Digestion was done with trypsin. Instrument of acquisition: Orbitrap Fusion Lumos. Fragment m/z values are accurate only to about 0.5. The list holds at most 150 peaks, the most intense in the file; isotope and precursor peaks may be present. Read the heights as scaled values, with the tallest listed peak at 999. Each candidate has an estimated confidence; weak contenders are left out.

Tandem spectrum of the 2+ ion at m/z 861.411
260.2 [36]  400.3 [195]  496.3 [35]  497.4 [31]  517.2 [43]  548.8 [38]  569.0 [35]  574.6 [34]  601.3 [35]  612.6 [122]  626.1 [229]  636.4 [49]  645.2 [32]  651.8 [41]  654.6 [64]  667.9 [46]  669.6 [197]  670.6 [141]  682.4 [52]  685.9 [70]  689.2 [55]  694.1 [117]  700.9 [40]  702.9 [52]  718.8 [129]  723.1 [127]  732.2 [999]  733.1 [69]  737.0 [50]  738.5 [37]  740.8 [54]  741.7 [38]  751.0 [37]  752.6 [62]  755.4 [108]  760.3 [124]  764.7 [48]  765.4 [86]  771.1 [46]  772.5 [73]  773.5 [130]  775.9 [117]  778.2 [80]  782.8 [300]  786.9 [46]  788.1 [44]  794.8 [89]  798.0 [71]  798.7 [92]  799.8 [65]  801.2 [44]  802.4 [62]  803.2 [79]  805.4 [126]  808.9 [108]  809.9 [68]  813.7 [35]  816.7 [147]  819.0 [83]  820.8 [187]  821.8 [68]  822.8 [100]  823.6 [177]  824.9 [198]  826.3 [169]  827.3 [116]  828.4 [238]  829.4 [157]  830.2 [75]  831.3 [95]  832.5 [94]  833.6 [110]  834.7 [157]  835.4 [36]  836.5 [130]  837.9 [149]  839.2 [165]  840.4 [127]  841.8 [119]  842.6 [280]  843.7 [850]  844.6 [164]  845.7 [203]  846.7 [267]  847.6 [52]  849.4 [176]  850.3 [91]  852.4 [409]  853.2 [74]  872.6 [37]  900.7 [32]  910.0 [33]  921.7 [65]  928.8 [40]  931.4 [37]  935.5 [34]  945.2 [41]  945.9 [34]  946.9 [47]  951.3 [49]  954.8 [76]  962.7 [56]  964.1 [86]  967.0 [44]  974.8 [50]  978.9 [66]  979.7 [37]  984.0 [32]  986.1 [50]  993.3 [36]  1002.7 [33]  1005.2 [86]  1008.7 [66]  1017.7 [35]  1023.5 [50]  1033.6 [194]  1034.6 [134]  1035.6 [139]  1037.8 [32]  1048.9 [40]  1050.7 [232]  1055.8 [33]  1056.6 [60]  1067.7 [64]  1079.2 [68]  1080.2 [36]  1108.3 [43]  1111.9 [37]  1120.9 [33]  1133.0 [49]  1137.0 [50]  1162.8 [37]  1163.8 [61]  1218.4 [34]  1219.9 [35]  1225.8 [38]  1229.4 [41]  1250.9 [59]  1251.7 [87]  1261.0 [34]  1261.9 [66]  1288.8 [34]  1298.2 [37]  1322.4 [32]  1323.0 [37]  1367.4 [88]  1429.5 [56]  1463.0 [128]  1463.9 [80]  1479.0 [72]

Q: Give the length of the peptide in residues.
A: Residues: 15.

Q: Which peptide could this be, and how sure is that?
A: ASTPDSIW[+31.9898]YGPDRPK (highly likely, 85%)

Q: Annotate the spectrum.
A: 260.2 b3 | 400.3 y3 | 612.6 y5 | 626.1 y10^2 | 654.6 b7-H2O | 669.6 y6 | 732.2 y12^2 | 782.8 y13^2 | 826.3 y14^2 | 852.4 precursor-H2O^2 | 1033.6 y8-NH3 | 1034.6 y8-NH3 13C | 1035.6 b9-H2O | 1050.7 y8 | 1163.8 y9 | 1250.9 y10 | 1463.0 y12 | 1463.9 y12 13C

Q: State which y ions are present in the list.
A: y3, y5, y6, y8, y9, y10, y12, y13 and y14.

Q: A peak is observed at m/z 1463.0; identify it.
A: For m/z 1463.0, the assignment is y12: the last 12 residues (PDSIWYGPDRPK), charge 1+.

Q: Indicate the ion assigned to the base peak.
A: The peak at m/z 732.2 belongs to y12^2, i.e. the last 12 residues (PDSIWYGPDRPK), charge 2+.